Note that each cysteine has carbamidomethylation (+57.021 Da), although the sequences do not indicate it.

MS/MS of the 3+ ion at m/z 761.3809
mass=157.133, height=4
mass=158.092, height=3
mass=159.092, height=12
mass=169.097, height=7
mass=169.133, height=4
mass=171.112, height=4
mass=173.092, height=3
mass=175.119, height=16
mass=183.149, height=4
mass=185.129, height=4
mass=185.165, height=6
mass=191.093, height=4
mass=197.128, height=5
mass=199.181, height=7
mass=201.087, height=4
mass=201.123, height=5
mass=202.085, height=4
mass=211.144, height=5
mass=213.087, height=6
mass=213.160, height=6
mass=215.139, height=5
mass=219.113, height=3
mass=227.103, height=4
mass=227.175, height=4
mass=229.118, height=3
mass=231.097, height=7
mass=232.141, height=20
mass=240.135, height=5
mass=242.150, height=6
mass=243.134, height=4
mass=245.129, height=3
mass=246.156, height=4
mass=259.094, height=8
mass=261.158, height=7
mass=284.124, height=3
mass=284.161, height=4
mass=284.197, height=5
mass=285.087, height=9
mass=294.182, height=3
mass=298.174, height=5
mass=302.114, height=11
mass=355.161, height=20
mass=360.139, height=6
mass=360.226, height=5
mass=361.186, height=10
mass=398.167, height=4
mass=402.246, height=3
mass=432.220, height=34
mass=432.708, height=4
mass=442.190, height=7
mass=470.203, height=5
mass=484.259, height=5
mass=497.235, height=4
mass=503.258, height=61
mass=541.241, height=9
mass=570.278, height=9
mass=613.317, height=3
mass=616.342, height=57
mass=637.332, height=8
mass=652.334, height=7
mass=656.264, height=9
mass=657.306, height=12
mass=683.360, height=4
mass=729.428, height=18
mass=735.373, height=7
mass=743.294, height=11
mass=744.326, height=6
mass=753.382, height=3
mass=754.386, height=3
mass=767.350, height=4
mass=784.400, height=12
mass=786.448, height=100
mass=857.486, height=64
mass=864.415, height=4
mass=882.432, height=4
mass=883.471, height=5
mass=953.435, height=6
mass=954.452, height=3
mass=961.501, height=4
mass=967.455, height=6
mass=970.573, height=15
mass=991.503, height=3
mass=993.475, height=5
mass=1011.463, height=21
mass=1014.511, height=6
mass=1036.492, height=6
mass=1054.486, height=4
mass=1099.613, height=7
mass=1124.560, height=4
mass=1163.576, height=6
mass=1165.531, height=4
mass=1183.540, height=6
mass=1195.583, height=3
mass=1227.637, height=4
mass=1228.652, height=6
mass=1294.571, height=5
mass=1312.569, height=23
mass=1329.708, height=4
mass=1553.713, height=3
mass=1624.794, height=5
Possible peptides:
1. WDPAADSPLTEELAGLLAAEGR - firm, 99%
Mods: none
Calculated monoisotopic mass: 2281.1226 Da
Precursor mass error: -0.8 ppm
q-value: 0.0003
Protein's organism: Streptomyces rimosus
Precursor neutral mass: 2281.121 Da
Order not fixed by the main ion series: W1-D2, P3-A4, P8-L9
Peak labels: 175.119 = y1, 232.141 = y2, 361.186 = y3, 432.220 = y4, 503.258 = y5, 616.342 = y6, 729.428 = y7, 786.448 = y8, 857.486 = y9, 970.573 = y10, 1099.613 = y11, 1228.652 = y12, 1329.708 = y13, 302.114 = b2, 470.203 = b4, 541.241 = b5, 656.264 = b6, 743.294 = b7, 953.435 = b9, 1054.486 = b10, 1183.540 = b11, 1312.569 = b12, 1553.713 = b15, 158.092 = y1-NH3, 1294.571 = b12-H2O, 157.133 = internal LA-CO, 169.097 = internal PA, 171.112 = internal GL, 173.092 = internal AE-CO, 183.149 = internal PL-CO, 185.129 = internal LA, 197.128 = internal LT-H2O, 199.181 = internal LL-CO, 201.087 = internal AE, 211.144 = internal PL, 213.087 = internal DP, 215.139 = internal LT, 227.175 = internal LL, 231.097 = internal TE, 240.135 = internal PAA, 242.150 = internal LAG, 243.134 = internal EL, 259.094 = internal EE, 284.124 = internal DPA, 284.197 = internal GLL, 298.174 = internal SPL, 355.161 = internal DPAA, 360.139 = internal TEE, 442.190 = internal PAADS, 570.278 = internal PLTEE, 683.360 = internal PLTEEL, 159.092 = W immonium

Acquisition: The sample analysed here came from Streptomyces rimosus subsp. rimosus. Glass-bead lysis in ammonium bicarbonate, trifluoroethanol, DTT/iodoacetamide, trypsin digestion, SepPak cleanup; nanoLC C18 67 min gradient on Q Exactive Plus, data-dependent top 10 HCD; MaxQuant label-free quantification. Conditions of this sample: material: cells. Cleavage enzyme: trypsin. Fragment peaks have been charge-reduced to 1+ wherever their charge could be determined.